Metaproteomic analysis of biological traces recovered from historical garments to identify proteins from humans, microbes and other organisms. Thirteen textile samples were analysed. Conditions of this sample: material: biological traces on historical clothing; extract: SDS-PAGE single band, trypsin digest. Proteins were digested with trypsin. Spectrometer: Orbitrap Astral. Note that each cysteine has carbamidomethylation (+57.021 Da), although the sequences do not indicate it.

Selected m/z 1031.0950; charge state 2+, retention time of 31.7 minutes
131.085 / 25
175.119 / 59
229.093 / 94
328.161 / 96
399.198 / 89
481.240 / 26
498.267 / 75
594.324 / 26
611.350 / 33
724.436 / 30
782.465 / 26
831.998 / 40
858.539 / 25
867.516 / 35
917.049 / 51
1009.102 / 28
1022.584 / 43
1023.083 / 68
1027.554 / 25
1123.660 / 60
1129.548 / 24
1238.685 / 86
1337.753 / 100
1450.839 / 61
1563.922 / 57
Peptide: NNVAVLLVDHQTGLLSLVR - almost certain
Mass error: +0.6 ppm
Intensity explained: 92%
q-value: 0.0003
Precursor neutral mass: 2060.175 Da
Order not fixed by the main ion series: H10-Q11, T12-V18
Labelled peaks: {"y1": 175.12, "b2": 229.09, "b3": 328.16, "b4": 399.20, "b5-NH3": 481.24, "b5": 498.27, "b6-NH3": 594.32, "b6": 611.35, "b7": 724.44, "y14++": 782.47, "y15++": 832.00, "y8": 858.54, "y16++": 867.52, "y17++": 917.05, "prec-NH3++": 1022.58, "prec-NH3++ isotope": 1023.08, "y10": 1123.66, "y11": 1238.69, "y12": 1337.75, "y13": 1450.84, "y14": 1563.92}